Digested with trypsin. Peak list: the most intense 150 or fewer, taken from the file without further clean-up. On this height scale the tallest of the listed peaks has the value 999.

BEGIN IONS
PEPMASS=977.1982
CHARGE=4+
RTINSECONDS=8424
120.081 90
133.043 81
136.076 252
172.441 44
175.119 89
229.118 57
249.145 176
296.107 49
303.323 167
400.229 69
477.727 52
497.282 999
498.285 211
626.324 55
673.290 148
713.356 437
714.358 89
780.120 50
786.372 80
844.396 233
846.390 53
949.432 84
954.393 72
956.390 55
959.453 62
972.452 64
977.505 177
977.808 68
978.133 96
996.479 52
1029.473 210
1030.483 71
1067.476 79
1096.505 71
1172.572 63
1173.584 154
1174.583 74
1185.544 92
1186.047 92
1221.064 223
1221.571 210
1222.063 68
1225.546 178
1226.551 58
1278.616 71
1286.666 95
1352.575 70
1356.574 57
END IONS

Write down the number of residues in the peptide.
It has 34 residues.

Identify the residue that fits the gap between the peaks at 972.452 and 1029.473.
A residue mass of 57.021, that of glycine (G), matches the observed gap of 57.021.

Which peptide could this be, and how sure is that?
1. TREGNDLYFEMEESNVLDKVALC(cam)YGQMSEPPGAR | confident, 99%

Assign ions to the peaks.
120.081: Imm-F, 133.043: Imm-C(cam), 136.076: Imm-Y, 175.119: y1+, 229.118: int(DL), 249.145: y5++, 400.229: y4+, 477.727: y9-H2O++, 497.282: y5+, 498.285: y5+ iso1, 626.324: y6+, 673.290: b6+, 713.356: y7+, 714.358: y7+ iso1, 786.372: b7+, 844.396: y8+, 949.432: b8+, 972.452: y9+, 996.479: y18++, 1029.473: y10+, 1030.483: y10+ iso1, 1096.505: b9+, 1185.544: b20++, 1186.047: b20++ iso1, 1221.064: b21++, 1221.571: b21++ iso1, 1222.063: b21++ iso2, 1225.546: b10+, 1226.551: b10+ iso1, 1352.575: y12+, 1356.574: b11+

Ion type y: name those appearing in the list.
y1, y4, y5, y6, y7, y8, y9, y10, y12 and y18.